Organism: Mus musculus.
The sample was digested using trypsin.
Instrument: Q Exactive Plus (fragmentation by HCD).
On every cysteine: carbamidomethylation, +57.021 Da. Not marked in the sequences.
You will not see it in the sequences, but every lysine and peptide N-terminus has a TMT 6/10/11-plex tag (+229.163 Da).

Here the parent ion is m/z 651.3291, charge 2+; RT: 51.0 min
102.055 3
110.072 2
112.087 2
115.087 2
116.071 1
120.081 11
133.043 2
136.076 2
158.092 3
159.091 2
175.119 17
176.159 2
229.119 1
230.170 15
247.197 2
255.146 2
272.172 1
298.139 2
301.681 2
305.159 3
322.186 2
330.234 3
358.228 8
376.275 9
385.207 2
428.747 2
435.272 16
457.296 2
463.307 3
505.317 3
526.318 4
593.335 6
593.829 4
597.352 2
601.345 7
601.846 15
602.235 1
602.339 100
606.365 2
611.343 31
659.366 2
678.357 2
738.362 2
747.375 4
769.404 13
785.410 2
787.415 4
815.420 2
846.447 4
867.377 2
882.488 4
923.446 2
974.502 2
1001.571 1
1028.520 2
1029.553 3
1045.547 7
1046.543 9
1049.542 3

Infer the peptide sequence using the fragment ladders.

The 2+ precursor ion, m/z 651.3291, has neutral mass 1300.644 Da.

Here is the y series, read from the C-terminus and starting from water plus a proton (19.018):
y1 175.119: +156.101 = R
y2 322.186: +147.067 = F
y3 435.272: +113.086 = L/I
y? 678.357: +243.085 = a gap (could be D + Q, or E + N, or G + W, in either order)
Difference between MH+ and the last y ion: 623.29 = an unread stretch

b series, read from the N-terminus, starting from a proton (1.007):
b1 358.228: +357.221 = Q with the terminal +229.16
b2 457.296: +99.068 = V
b? 867.377: +410.081 = an unread stretch
From the final b ion to the whole peptide (MH+ minus water): 416.26 = an unread stretch

The complement of y 678.357 lies 167.01 from b 457.296: S(+79.97)

What the steps support is QVS[Phospho]<243.085>LFR; they leave the rest open. I and L are not distinguished.

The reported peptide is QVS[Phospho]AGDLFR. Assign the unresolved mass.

AGD weighs 243.086, for the gap of 243.085.
The peptide's calculated mass is 1300.638 Da.

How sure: secure
Fragment assignments:
immonium R-NH3 112.087
immonium F 120.081
y1-NH3 158.092
y1 175.119
int. DL 229.119
cleaved tag 230.170
y2-NH3 305.159
y2 322.186
a1 330.234
b1 358.228
y3 435.272
b2 457.296
b3-H3PO4 526.318
b4-H3PO4 597.352
parent-H3PO4^2+ 602.339
y6 678.357
y7-H3PO4 747.375
b6-H3PO4 769.404
y8-H3PO4 846.447
b6 867.377
b7-H3PO4 882.488
b8-H3PO4 1029.553